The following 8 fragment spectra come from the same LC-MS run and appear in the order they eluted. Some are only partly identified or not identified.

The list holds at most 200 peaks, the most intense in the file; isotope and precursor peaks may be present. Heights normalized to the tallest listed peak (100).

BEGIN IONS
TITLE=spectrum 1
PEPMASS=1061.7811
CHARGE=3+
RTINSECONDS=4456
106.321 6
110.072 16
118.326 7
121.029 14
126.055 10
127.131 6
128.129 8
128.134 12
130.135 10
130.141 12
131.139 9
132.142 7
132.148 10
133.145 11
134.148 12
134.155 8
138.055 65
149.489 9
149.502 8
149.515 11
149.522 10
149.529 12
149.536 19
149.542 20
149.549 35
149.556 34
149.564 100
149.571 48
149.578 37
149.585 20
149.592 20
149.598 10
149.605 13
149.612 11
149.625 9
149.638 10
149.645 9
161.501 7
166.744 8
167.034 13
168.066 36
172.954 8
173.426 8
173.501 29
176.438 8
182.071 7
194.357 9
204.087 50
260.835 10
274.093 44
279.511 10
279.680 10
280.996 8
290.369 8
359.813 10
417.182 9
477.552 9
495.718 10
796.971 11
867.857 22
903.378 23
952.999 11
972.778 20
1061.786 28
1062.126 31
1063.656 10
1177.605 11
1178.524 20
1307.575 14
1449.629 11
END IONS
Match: unassigned
Measured neutral mass: 3182.321 Da

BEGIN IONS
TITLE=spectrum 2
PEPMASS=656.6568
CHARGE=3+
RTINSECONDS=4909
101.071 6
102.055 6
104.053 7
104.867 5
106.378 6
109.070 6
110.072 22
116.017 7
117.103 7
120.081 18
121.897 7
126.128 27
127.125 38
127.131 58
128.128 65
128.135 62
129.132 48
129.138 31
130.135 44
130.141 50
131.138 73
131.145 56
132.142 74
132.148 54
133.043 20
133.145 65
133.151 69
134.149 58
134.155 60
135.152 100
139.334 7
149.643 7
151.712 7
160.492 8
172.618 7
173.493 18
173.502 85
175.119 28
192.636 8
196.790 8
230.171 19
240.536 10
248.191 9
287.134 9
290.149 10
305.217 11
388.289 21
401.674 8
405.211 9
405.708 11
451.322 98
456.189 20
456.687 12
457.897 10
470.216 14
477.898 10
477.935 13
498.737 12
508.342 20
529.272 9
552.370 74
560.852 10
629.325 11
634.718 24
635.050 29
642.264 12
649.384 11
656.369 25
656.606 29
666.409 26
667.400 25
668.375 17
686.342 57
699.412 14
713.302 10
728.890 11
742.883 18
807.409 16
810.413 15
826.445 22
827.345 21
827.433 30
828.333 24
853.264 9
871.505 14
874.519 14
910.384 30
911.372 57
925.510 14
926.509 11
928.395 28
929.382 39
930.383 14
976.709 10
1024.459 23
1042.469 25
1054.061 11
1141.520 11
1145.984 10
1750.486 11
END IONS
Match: unassigned
Measured neutral mass: 1966.949 Da

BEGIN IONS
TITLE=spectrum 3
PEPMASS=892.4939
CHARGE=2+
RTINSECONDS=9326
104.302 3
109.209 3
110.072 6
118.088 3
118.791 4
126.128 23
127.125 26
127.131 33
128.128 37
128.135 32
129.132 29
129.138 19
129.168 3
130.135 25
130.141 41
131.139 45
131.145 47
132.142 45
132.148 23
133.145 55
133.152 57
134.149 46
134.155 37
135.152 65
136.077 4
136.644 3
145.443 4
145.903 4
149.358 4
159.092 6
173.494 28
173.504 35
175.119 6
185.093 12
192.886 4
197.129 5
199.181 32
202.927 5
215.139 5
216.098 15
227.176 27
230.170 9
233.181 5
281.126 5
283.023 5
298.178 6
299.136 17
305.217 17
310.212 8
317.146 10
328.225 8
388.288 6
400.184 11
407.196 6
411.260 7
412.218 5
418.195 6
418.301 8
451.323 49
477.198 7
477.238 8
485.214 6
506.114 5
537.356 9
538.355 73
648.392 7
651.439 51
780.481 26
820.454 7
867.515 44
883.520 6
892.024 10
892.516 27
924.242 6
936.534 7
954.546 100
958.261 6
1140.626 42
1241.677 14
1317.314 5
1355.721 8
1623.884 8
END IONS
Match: unassigned
Measured neutral mass: 1782.973 Da

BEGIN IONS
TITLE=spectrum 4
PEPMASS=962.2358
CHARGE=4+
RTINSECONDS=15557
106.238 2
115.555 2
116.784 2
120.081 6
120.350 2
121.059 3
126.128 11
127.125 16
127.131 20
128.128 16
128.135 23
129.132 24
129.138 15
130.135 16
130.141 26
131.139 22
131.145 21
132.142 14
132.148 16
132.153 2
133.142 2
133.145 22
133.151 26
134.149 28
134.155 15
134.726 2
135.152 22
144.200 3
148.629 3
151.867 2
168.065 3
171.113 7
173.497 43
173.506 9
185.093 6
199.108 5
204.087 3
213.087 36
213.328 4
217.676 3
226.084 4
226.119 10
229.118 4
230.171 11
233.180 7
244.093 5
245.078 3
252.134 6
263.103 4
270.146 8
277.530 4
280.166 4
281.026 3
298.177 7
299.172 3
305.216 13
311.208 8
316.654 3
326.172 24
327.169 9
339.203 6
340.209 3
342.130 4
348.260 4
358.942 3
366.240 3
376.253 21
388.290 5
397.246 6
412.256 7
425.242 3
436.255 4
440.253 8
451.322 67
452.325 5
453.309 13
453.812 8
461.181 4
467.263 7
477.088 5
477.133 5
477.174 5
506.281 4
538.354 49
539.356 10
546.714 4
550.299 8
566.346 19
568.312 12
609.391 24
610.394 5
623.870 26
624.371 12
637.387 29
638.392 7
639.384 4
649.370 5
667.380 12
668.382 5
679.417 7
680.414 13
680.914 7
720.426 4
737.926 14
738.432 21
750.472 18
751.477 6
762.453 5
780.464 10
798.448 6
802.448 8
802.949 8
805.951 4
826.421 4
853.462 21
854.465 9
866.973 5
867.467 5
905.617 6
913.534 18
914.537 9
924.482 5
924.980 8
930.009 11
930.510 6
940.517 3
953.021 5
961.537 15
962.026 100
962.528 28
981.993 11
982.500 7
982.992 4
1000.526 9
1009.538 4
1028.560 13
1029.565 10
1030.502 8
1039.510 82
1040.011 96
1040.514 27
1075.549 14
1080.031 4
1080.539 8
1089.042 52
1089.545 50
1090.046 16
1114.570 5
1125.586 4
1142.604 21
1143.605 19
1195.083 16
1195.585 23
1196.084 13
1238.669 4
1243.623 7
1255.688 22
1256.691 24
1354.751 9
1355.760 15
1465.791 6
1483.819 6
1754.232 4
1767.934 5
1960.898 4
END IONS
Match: not identified
Measured neutral mass: 3844.914 Da
Some peaks fit a peptide that may have been co-isolated: [TMTpro]-APK[TMTpro]PEDIDEEDDDVPDLVENFDEASK[TMTpro], 4+, precursor 961.74. Ions: y1 at 451.322 | y2 at 538.354 | y3 at 609.391 | y4 at 738.432 | y5 at 853.462 | y6 at 1000.526 | y7 at 1114.570

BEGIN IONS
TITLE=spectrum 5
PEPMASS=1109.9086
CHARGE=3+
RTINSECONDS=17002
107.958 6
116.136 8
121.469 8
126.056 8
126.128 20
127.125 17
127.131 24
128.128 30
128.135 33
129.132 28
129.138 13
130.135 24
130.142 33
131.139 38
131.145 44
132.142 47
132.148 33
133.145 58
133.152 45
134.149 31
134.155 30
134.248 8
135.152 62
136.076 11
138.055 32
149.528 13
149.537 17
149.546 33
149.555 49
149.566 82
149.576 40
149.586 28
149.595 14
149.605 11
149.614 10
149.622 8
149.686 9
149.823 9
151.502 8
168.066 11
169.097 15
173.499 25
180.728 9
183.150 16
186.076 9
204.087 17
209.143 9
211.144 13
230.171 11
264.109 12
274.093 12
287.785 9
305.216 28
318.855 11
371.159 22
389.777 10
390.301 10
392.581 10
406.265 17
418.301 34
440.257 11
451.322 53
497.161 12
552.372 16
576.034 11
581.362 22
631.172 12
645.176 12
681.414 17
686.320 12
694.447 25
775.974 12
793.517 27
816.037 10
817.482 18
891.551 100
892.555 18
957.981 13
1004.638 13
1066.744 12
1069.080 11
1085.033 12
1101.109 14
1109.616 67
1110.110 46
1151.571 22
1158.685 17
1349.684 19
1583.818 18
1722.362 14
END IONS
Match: no reliable match
Measured neutral mass: 3326.704 Da

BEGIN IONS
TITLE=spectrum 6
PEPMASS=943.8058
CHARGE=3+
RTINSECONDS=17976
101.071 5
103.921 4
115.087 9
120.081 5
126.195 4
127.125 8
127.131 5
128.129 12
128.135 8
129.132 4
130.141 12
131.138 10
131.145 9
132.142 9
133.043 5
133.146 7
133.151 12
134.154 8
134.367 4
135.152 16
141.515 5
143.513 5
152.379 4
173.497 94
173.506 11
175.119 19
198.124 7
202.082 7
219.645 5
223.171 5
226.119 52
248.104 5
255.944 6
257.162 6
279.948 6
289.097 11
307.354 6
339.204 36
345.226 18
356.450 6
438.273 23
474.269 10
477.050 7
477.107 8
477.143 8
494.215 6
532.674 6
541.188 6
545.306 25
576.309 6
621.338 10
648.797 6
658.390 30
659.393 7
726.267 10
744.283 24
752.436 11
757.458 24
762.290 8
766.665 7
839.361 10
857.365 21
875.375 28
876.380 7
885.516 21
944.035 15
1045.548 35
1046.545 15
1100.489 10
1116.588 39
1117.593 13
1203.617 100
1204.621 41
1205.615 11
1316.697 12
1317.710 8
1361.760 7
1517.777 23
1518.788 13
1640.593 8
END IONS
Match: unidentified
Measured neutral mass: 2828.396 Da

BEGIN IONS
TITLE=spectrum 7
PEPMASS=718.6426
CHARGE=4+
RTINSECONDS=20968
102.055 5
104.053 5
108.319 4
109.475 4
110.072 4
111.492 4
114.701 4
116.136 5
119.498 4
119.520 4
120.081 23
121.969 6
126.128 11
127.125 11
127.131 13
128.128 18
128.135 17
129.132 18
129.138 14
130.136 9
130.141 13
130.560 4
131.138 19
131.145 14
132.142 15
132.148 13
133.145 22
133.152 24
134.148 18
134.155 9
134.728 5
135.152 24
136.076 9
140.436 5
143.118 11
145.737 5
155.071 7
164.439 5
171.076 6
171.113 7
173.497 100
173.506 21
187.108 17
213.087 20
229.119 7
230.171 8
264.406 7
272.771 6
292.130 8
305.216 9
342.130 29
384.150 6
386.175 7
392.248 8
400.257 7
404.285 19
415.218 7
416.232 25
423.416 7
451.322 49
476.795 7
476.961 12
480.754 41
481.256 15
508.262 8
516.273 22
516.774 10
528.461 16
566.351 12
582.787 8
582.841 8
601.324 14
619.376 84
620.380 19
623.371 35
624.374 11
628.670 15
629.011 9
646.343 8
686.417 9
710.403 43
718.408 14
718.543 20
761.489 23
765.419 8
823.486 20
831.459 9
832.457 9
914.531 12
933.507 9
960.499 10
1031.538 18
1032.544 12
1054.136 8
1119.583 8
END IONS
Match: [TMTpro]-EASAAPEQSLVC[Carbamidomethyl]SFLQLIGDK[TMTpro], probability 90%
Theoretical neutral mass: 2870.5345 Da
Precursor error: +2.4 ppm
Bonds covered: 6 of 20
Protein match: FYVE, RhoGEF and PH domain-containing protein 2 (Fgd2, Q8BY35)
Position in protein: 537-557
Measured neutral mass: 2870.541 Da
Order taken from the database: E1-P6, Q8-S13, F14-I18
Peaks accounted for: imm. E at 102.055 | imm. F at 120.081 | tag reporter at 126.128 | tag reporter at 127.125 | tag reporter at 127.131 | tag reporter at 128.128 | tag reporter at 128.135 | tag reporter at 129.132 | tag reporter at 129.138 | tag reporter at 130.136 | tag reporter at 130.141 | tag reporter at 131.138 | tag reporter at 131.145 | tag reporter at 132.142 | tag reporter at 132.148 | tag reporter at 133.145 | tag reporter at 133.152 | tag reporter at 134.148 | tag reporter at 134.155 | tag reporter at 135.152 | whole tag at 305.216 | y1 at 451.322 | y2 at 566.351 | y8++ at 619.376 | y3 at 623.371 | y3 iso1 at 624.374 | b6 at 831.459 | b6 iso1 at 832.457 | b7 at 960.499

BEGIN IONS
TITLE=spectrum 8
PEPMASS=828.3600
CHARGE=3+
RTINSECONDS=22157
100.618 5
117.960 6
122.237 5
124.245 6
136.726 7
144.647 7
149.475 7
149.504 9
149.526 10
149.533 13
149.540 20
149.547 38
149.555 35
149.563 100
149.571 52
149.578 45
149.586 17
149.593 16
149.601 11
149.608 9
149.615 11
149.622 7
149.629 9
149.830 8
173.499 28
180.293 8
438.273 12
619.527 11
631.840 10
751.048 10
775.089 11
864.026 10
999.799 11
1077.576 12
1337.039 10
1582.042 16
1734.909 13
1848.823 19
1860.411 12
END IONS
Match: not identified
Measured neutral mass: 2482.058 Da

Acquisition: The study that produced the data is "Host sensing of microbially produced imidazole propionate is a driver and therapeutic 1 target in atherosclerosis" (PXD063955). The biological material was derived from Mus musculus. The study tests whether the microbial metabolite imidazole propionate (ImP) drives atherosclerosis through the imidazoline-1 receptor in myeloid cells. Mouse bone marrow-derived macrophages and embryonic fibroblasts were treated in vitro with or without ImP (10 µM), with or without the receptor antagonist AGN192403, for 3 h, then analysed by proteomics and phosphoproteomics. The protease here was trypsin. Tandem mass spectra were obtained on Orbitrap Fusion by means of HCD fragmentation.